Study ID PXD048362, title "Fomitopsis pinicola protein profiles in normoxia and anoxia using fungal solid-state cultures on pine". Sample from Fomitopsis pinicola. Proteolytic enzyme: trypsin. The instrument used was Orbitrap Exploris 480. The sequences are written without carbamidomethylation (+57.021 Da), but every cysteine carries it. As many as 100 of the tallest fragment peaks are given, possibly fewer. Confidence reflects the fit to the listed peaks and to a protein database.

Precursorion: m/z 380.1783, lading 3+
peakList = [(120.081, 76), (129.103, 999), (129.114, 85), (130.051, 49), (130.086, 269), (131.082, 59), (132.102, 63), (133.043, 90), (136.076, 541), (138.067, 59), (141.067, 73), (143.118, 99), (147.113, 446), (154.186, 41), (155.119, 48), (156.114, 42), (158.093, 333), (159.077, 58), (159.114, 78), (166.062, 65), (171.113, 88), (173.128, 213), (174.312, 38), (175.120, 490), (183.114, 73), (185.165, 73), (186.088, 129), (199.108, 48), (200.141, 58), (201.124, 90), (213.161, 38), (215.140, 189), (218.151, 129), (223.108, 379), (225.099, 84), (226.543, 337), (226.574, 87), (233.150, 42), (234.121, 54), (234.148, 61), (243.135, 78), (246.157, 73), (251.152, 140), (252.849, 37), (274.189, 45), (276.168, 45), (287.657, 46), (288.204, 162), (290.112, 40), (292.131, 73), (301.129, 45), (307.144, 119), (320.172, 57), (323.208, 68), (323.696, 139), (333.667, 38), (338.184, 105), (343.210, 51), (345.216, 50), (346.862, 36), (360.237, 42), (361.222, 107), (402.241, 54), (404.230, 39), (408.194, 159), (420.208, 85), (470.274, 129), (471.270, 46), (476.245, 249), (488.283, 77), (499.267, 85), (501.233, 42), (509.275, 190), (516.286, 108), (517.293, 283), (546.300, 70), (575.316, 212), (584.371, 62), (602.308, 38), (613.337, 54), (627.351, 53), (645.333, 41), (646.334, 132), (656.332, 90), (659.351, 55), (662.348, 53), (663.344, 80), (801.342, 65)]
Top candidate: SLHYTETCK
Confidence in the match: 95%
Mass error: +0.5 ppm; Backbone bonds with an ion: 5 of 8; From protein: Cytochrome P450 (FOMPIDRAFT_1038997, S8DM97); Neutral mass: 1137.513 Da
Identified fragments: y_1 (147.113), y_2 (307.144), y_3 (408.194), y_6 (801.342), b_2 (201.124), b_3 (338.184), y_1-H2O (129.103), y_1-NH3 (130.086), b_2-H2O (183.114), b_3-H2O (320.172), a_2 (173.128), C(cam) immonium (133.043), Y immonium (136.076)